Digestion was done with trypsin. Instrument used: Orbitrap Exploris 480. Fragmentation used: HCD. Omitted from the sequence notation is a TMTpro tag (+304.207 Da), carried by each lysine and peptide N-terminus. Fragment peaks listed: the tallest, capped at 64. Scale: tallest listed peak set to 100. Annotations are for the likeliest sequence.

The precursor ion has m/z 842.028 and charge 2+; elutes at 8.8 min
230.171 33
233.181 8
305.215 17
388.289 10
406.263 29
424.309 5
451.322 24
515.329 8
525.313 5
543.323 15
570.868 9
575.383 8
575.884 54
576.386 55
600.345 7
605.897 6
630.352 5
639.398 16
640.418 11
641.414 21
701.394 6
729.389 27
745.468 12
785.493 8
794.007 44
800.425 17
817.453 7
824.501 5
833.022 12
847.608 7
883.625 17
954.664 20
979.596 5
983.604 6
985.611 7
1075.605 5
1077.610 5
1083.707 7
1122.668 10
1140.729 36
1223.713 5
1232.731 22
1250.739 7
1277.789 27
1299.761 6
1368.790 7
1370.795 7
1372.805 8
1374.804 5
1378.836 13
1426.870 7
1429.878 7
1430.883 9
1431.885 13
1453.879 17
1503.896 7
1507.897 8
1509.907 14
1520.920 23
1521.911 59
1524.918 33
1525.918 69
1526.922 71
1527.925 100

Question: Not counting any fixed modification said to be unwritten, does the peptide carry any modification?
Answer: No, there is none to report.

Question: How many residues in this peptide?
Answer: The peptide has 7 residues.

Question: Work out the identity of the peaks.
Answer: 451.32 (y1 +K), 883.63 (y2 +K), 954.66 (y3 +A), 1083.71 (y4 +E), 1140.73 (y5 +G), 570.87 (y5²⁺), 1277.79 (y6 +H), 639.40 (y6²⁺), 406.26 (b1 +T), 543.32 (b2 +H), 600.35 (b3 +G), 729.39 (b4 +E), 800.43 (b5 +A), 1232.73 (b6 +K), 525.31 (b2-H2O), 515.33 (a2), 701.39 (a4), 833.02 (parent-H2O²⁺), 305.22 (whole tag)

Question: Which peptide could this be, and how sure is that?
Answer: THGEAKK (0.99)

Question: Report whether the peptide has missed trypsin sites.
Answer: The peptide has 1, after K6.

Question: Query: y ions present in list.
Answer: y1, y2, y3, y4, y5 and y6.